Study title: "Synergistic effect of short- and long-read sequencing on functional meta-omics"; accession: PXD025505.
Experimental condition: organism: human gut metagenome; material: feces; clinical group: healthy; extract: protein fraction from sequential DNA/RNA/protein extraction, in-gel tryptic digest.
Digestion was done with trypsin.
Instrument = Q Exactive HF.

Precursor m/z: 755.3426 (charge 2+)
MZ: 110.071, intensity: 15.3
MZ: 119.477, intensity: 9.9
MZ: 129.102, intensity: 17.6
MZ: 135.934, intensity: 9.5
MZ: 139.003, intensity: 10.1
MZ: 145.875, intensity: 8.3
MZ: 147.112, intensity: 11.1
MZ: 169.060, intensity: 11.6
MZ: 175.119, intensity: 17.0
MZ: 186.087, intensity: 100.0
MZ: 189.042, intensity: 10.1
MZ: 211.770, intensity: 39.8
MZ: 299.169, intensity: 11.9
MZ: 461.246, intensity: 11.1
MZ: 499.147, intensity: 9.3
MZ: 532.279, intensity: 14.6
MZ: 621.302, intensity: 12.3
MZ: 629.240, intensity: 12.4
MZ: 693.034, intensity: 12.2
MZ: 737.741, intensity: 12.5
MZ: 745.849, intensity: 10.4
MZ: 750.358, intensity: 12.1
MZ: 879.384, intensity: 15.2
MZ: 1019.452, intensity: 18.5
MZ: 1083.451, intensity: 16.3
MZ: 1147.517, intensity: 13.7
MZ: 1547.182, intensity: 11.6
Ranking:
1. GQIQGM(+15.99)EAM(+15.99)AGTQR - 0.99
Mods: oxidation on M6 and oxidation on M9
Mass error: -0.3 ppm
Precursor neutral mass: 1508.671 Da
Order not shown by the fragments: G1-Q2, G5-M6, A8-M9, G11-Q13
Assignments:
MZ: 110.071, intensity: 15.3, id: unknown
MZ: 119.477, intensity: 9.9, id: unknown
MZ: 129.102, intensity: 17.6, id: unknown
MZ: 135.934, intensity: 9.5, id: unknown
MZ: 139.003, intensity: 10.1, id: unknown
MZ: 145.875, intensity: 8.3, id: unknown
MZ: 147.112, intensity: 11.1, id: unknown
MZ: 169.060, intensity: 11.6, id: b2-NH3
MZ: 175.119, intensity: 17.0, id: y1
MZ: 186.087, intensity: 100.0, id: b2
MZ: 189.042, intensity: 10.1, id: unknown
MZ: 211.770, intensity: 39.8, id: unknown
MZ: 299.169, intensity: 11.9, id: b3
MZ: 461.246, intensity: 11.1, id: y4
MZ: 499.147, intensity: 9.3, id: unknown
MZ: 532.279, intensity: 14.6, id: y5
MZ: 621.302, intensity: 12.3, id: unknown
MZ: 629.240, intensity: 12.4, id: unknown
MZ: 693.034, intensity: 12.2, id: unknown
MZ: 737.741, intensity: 12.5, id: unknown
MZ: 745.849, intensity: 10.4, id: unknown
MZ: 750.358, intensity: 12.1, id: y7
MZ: 879.384, intensity: 15.2, id: y8
MZ: 1019.452, intensity: 18.5, id: y10-CH4SO
MZ: 1083.451, intensity: 16.3, id: y10
MZ: 1147.517, intensity: 13.7, id: y11-CH4SO
MZ: 1547.182, intensity: 11.6, id: unknown